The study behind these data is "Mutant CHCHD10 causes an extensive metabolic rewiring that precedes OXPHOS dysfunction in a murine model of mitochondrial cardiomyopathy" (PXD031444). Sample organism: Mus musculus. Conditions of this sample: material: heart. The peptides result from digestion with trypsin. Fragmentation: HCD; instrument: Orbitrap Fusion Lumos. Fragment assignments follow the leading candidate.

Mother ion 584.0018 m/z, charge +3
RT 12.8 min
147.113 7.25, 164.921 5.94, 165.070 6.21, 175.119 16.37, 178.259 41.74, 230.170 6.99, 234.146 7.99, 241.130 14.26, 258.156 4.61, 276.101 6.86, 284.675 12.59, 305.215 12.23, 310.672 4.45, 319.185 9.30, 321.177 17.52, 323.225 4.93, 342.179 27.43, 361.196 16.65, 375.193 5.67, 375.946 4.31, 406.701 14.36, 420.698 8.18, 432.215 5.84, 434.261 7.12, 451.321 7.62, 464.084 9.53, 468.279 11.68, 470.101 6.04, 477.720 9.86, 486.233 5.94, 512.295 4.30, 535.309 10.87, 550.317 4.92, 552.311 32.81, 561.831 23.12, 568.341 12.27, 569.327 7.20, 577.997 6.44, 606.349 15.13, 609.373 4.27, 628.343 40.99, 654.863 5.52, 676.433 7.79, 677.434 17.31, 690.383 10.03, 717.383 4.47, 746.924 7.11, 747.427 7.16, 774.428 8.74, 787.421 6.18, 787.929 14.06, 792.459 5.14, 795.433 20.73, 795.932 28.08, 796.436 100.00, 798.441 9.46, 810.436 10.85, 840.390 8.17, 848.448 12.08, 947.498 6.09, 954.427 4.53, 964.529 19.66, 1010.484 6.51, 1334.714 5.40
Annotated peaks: 175.119 y1, 241.130 b2-17, 258.156 b2, 305.215 whole tag, 512.295 y7(2+), 550.317 y13(3+), 561.831 y8(2+), 577.997 precursor-18(3+), 628.343 b6, 654.863 y10(2+), 690.383 y11(2+), 746.924 y12(2+), 747.427 y12(2+)+i
Peptide matches:
1. TRLAADVGK[+304.2071]GSSQR (fairly high)
Modifications: a TMTpro tag on K9 | Formula: C66[13C]7H129N23[15N]2O24 | Mass error: +1.0 ppm | Explained intensity: 19% | Cleavages seen: 7 of 13 | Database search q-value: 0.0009 | From protein: ADP/ATP translocase 1 (Slc25a4, P48962) | Residues: 139-152 | Organism: Mus musculus | Neutral mass: 1748.984 Da | Residues whose order the peaks leave open: A5-D6, G8-Q13